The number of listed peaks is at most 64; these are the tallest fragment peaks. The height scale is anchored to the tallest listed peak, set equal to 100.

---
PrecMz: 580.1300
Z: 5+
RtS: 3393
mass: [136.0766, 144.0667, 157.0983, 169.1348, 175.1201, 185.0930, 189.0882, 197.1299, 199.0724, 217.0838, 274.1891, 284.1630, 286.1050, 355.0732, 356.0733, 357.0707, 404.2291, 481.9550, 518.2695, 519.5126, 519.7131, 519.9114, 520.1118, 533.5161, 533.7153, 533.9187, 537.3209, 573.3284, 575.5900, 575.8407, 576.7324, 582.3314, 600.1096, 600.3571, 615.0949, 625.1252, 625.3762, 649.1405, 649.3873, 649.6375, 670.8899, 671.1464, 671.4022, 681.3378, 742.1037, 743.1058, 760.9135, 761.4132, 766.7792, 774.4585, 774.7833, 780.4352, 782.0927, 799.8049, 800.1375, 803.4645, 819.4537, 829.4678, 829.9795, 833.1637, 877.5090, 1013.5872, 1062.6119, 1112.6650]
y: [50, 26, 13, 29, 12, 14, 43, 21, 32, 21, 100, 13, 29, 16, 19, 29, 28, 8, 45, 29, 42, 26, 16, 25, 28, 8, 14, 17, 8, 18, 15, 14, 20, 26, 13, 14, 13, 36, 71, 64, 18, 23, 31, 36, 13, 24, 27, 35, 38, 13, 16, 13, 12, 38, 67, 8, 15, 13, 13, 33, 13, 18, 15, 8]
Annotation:
136.08	imm(Y)
175.12	y1
189.09	a2
199.07	b2-18
217.08	b2
274.19	y2
284.16	internal SPV
286.11	b3-18
519.51	y22(5+)
519.71	y22(5+) iso1
519.91	y22(5+) iso2
520.11	y22(5+) iso3
576.73	p-17(5+)
582.33	y9-17(2+)
743.11	y18(3+)
766.78	y19(3+)
799.80	y20(3+)
800.14	y20(3+) iso1
829.47	y13(2+)
Ranking:
1. DTSPVVASLLQKVSYKAKRWIHDVR: high
Modifications: none
Calculated monoisotopic mass: 2895.6083 Da
Intensity explained: 39%
From protein: Arrestin domain-containing protein 1 (ARRDC1, Q8N5I2)
Position in protein: 196-220
Measured neutral mass: 2895.614 Da

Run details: Sample origin: Homo sapiens. Peptides were generated by digestion with trypsin. Fragmentation technique: HCD.